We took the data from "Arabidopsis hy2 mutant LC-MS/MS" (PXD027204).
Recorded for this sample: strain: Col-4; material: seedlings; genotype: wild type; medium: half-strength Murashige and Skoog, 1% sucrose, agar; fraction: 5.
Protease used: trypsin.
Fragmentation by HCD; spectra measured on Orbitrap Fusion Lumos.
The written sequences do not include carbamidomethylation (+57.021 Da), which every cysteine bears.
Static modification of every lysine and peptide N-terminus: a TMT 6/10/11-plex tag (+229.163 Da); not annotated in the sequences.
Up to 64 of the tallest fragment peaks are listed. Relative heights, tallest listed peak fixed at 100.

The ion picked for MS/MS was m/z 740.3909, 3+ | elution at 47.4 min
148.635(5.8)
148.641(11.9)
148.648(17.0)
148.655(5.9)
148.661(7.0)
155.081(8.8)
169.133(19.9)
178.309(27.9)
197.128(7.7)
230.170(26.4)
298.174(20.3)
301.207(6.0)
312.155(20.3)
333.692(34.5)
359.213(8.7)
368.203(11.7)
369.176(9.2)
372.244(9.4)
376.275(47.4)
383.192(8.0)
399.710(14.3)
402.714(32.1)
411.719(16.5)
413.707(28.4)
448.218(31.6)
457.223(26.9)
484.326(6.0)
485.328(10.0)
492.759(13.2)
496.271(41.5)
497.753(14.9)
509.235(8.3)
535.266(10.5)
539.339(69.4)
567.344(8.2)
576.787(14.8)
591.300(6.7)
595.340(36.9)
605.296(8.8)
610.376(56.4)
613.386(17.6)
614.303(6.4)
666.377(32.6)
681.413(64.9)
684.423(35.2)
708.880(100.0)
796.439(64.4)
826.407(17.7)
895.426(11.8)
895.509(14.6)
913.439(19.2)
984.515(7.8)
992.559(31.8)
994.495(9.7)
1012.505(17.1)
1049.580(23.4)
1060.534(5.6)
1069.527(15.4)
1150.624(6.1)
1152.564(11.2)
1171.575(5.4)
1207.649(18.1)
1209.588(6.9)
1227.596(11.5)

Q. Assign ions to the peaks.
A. internal GP = 155.081, internal PV-CO = 169.133, internal PV = 197.128, intact tag = 230.170, b3²⁺ = 298.174, internal PVD = 312.155, b4²⁺ = 333.692, b1 = 359.213, internal GPVD = 369.176, y1 = 376.275, internal PVDA = 383.192, b5²⁺ = 413.707, b6-H2O²⁺ = 448.218, b6²⁺ = 457.223, b2 = 496.271, b7-H2O²⁺ = 497.753, b8²⁺ = 535.266, y2 = 539.339, a3 = 567.344, b9-H2O²⁺ = 576.787, b3 = 595.340, b10-H2O²⁺ = 605.296, y3 = 610.376, b10²⁺ = 614.303, b4 = 666.377, y4 = 681.413, y5 = 796.439, b5 = 826.407, b6-H2O = 895.426, y6 = 895.509, b6 = 913.439, a7 = 984.515, y7 = 992.559, b7-H2O = 994.495, b7 = 1012.505, y8 = 1049.580, b8 = 1069.527, y9 = 1150.624, b9-H2O = 1152.564, y10 = 1207.649, b10-H2O = 1209.588, b10 = 1227.596

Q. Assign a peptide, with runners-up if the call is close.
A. EHVACSVGTGPVDAAYK (prob. 99%)